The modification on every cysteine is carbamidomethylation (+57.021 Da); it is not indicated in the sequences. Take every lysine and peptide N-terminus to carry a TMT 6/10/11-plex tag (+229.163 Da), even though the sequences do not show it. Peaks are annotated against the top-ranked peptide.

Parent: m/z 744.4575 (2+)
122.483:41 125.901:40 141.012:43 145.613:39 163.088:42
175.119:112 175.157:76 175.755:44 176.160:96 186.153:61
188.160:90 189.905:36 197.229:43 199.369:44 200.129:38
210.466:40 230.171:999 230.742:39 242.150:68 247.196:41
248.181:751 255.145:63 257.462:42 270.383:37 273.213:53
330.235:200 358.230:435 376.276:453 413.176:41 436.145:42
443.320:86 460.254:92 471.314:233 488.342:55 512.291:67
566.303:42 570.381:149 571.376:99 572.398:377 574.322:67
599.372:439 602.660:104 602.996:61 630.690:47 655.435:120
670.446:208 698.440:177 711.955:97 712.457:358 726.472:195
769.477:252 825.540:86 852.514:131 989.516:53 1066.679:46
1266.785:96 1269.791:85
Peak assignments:
- 230.171: tag ion
- 330.235: a1
- 358.230: b1
- 376.276: y1
- 443.320: a2
- 471.314: b2
- 571.376: a3
- 572.398: y3
- 599.372: b3
- 655.435: y4-64
- 670.446: a4
- 698.440: b4
- 712.457: prec-64^2
- 726.472: y5-64
- 769.477: b5
- 825.540: y6-64
- 852.514: b6-64
- 1066.679: y8-64
Candidate: QLQVAM[Oxidation]PVK - almost certain
Mods: oxidation on M6; Theoretical neutral mass: 1486.8947 Da; Mass error: +3.8 ppm; Share of listed intensity explained: 61%; Cleavages seen: 7 of 8; Organism: Mus musculus

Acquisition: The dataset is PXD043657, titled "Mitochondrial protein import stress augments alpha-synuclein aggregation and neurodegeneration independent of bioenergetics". Species: Mus musculus. Conditions of this sample: material: spinal cord, Triton X-100 insoluble fraction; extract: 0.5% Triton X-100 insoluble fraction. Protease for the digest: trypsin. Which instrument? Orbitrap Fusion Lumos.